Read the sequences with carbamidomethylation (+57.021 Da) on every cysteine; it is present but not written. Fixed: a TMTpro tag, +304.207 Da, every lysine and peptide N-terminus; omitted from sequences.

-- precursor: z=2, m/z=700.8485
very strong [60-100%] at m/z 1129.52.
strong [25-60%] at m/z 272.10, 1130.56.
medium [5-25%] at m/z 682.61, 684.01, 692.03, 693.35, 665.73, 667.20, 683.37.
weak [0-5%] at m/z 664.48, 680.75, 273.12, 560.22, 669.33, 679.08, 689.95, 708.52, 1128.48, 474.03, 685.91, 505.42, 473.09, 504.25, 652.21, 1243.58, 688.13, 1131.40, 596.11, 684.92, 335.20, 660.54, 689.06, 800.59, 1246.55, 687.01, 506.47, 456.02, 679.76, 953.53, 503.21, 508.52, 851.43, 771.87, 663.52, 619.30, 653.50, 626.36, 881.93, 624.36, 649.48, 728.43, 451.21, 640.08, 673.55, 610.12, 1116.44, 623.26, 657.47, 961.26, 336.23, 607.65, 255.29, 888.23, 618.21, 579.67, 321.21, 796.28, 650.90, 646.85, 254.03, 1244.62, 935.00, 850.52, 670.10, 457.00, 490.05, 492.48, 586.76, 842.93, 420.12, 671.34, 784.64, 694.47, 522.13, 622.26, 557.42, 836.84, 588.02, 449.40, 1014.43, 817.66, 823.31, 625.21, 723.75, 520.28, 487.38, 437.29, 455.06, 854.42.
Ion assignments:
272.10,y2
708.52,y6
693.35,b3
1129.52,b7
560.22,b2-H2O
692.03,precursor-H2O^2
694.47,b3 iso1
1130.56,b7 iso1
Putative peptide: CLDSAYDPR
P(correct): 75%
Also possible: something else [25%]
Neutral mass: 1399.682 Da

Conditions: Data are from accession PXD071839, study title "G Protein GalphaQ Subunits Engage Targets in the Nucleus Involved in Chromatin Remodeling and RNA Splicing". Source species: Homo sapiens. Experimental condition: strain: HEK293A; material: cells; extract: streptavidin pulldown of biotinylated proteins; multiplexed conditions: Galphaq(Q209L)-TurboID, Galphaq(wild type)-TurboID, TurboID-CaaX control. The sample was digested using trypsin. Instrument used: Orbitrap Fusion. Fragmentation used: CID. Fragment masses are of low resolution, good to about 0.5 m/z.